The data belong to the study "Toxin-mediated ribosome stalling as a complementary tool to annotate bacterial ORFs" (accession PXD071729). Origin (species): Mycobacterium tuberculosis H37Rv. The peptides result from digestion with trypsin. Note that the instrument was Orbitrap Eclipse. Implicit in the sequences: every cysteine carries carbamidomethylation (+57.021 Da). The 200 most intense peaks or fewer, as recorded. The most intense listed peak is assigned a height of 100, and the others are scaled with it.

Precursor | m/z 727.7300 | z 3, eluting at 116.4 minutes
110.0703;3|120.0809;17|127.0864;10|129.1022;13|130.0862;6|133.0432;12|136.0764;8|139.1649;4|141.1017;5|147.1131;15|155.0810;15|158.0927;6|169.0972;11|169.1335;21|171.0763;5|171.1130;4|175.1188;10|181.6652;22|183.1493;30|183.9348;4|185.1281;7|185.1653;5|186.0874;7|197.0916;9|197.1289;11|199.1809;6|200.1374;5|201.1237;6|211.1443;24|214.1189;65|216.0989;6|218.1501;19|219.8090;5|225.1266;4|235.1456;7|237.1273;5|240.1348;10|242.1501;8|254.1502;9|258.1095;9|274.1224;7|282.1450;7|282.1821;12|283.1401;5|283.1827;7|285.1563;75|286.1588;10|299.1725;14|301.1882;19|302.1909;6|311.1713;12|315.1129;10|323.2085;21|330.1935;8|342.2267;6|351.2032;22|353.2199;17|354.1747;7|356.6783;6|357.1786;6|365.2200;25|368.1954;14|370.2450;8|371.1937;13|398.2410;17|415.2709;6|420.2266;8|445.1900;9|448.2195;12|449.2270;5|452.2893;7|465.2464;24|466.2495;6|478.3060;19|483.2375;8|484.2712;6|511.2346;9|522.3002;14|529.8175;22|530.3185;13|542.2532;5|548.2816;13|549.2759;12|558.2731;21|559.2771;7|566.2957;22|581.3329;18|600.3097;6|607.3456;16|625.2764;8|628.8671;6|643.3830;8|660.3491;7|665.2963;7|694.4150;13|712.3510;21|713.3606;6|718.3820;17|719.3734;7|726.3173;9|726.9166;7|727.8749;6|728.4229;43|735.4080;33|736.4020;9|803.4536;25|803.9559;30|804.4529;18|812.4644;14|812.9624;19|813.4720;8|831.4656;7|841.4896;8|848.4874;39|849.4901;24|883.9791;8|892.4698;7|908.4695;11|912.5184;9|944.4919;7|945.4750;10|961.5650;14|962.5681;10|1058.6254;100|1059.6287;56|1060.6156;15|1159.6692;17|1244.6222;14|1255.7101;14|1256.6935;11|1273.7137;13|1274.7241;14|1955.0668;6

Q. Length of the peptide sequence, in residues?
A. 20 amino acid residues.

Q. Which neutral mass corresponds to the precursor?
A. Neutral mass = 3 × (m/z − 1.00728) = 2180.168 Da.

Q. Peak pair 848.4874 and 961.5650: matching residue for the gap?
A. Here the gap is 113.0776, a match for leucine or isoleucine (L/I) with its residue mass of 113.0841.

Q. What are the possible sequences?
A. VNALCPGPVNTPLLQELFAK
Conf.: near certain, 99%

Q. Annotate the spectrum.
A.
* 147.1131 = y1
* 218.1501 = y2
* 365.2200 = y3
* 478.3060 = y4
* 607.3456 = y5
* 735.4080 = y6
* 848.4874 = y7
* 961.5650 = y8
* 1058.6254 = y9
* 529.8175 = y9²⁺
* 1159.6692 = y10
* 1273.7137 = y11
* 812.4644 = y15²⁺
* 892.4698 = y16²⁺
* 214.1189 = b2
* 285.1563 = b3
* 398.2410 = b4
* 558.2731 = b5
* 712.3510 = b7
* 908.4695 = b9
* 129.1022 = y1-H2O
* 130.0862 = y1-NH3
* 201.1237 = y2-NH3
* 718.3820 = y6-NH3
* 831.4656 = y7-NH3
* 1255.7101 = y11-H2O
* 1256.6935 = y11-NH3
* 803.4536 = y15-H2O²⁺
* 803.9559 = y15-NH3²⁺
* 197.0916 = b2-NH3
* 370.2450 = a4
* 127.0864 = int(PG-CO)
* 155.0810 = int(PG)
* 158.0927 = int(NA-CO)
* 169.1335 = int(PV-CO)
* 183.1493 = int(PL-CO)
* 185.1281 = int(AL)
* 186.0874 = int(NA)
* 197.1289 = int(PV)
* 211.1443 = int(PL)
* 216.0989 = int(NT)
* 242.1501 = int(LQ)
* 254.1502 = int(GPV)
* 258.1095 = int(QE)
* 274.1224 = int(LC)
* 299.1725 = int(NAL)
* 311.1713 = int(PVN)
* 315.1129 = int(CPG)
* 351.2032 = int(PGPV)
* 368.1954 = int(GPVN)
* 371.1937 = int(LQE)
* 452.2893 = int(PLLQ)
* 465.2464 = int(PGPVN)
* 566.2957 = int(PGPVNT)
* 581.3329 = int(PLLQE)
* 694.4150 = int(PLLQEL)
* 120.0809 = F immonium
* 133.0432 = C(cam) immonium
* 286.1588 = b3 isotope
* 466.2495 = int(PGPVN) isotope
* 530.3185 = y9²⁺ isotope
* 559.2771 = b5 isotope
* 713.3606 = b7 isotope
* 804.4529 = y15-NH3²⁺ isotope
* 812.9624 = y15²⁺ isotope
* 849.4901 = y7 isotope
* 962.5681 = y8 isotope
* 1059.6287 = y9 isotope
* 1274.7241 = y11 isotope

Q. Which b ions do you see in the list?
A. b2, b3, b4, b5, b7 and b9.

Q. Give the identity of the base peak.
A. m/z 1058.6254 is labelled y9, which refers to the last 9 residues (PLLQELFAK), charge 1+.

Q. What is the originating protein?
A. Probable short-chain type dehydrogenase/reductase (Rv2857c, I6Y1W3), residues 182 to 201.